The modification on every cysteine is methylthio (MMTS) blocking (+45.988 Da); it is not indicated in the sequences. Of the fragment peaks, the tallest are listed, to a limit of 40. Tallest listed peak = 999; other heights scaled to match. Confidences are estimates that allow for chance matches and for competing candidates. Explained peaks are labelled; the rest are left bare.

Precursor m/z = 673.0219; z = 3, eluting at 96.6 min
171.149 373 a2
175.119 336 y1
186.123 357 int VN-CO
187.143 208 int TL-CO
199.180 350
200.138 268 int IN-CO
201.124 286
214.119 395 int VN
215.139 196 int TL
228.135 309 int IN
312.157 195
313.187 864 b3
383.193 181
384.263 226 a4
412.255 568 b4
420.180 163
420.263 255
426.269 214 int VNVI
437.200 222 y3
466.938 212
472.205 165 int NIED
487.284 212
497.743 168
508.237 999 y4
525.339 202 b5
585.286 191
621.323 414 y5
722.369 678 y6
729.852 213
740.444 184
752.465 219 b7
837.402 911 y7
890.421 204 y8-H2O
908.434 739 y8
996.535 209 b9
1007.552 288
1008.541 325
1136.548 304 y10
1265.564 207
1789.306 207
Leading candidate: VVNVINIEDIADTLALCR
Match probability: 0.98
Mods: only the fixed ones; Chemical formula: C86H149N23O28S2; Calculated monoisotopic mass: 2016.0384 Da; Precursor mass error: +2.7 ppm; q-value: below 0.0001; From protein: CDGSH iron-sulfur domain-containing protein 2 homolog (LOC103522210, A0A1S3DNX7); Precursor neutral mass: 2016.044 Da; Residues whose order the peaks leave open: V1-N3, N6-I7, L16-C17

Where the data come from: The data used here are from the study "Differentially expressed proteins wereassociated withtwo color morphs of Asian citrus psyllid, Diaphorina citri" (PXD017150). The sample was taken from Diaphorina citri. Protease used: trypsin. Instrument = Q Exactive.